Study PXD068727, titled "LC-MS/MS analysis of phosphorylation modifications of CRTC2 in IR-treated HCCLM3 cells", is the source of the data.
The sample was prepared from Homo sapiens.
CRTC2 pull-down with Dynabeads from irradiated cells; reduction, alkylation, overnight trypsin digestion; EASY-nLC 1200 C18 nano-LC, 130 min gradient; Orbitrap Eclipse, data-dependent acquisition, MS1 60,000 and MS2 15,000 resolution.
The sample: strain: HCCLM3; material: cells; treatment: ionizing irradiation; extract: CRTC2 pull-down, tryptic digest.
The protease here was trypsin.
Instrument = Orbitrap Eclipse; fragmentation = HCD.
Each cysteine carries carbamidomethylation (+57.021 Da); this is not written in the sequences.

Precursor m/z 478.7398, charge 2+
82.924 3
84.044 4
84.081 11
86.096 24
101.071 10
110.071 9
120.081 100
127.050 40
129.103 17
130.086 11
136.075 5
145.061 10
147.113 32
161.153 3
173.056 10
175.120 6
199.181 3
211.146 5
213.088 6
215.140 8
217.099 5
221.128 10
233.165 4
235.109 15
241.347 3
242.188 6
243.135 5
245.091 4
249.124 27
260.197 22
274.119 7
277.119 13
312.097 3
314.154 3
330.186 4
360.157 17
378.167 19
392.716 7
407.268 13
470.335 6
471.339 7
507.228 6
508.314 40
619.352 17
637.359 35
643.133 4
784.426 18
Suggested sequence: GDFETFIK
How sure: very high, 99%
Mods: none
Theoretical neutral mass: 955.4651 Da
Precursor mass error: -0.1 ppm
Intensity explained: 73%
Backbone bonds with an ion: 6 of 7
Observed mass: 955.465 Da
Fragment assignments: 120.08 [imm(F)], 508.31 [y4], 637.36 [y5], 147.11 [y1], 249.12 [internal TF], 86.10 [imm(L/I)], 260.20 [y2], 378.17 [internal FET], 784.43 [y6], 619.35 [y5-H2O], 129.10 [y1-H2O], 360.16 [internal FET-H2O], 407.27 [y3], 277.12 [internal FE], 130.09 [y1-NH3], 84.08 [imm(K-NH3)], 173.06 [b2], 145.06 [a2], 221.13 [internal TF-CO], 392.72 [y6(2+)], 242.19 [y2-H2O], 84.04 [imm(E-H2O)]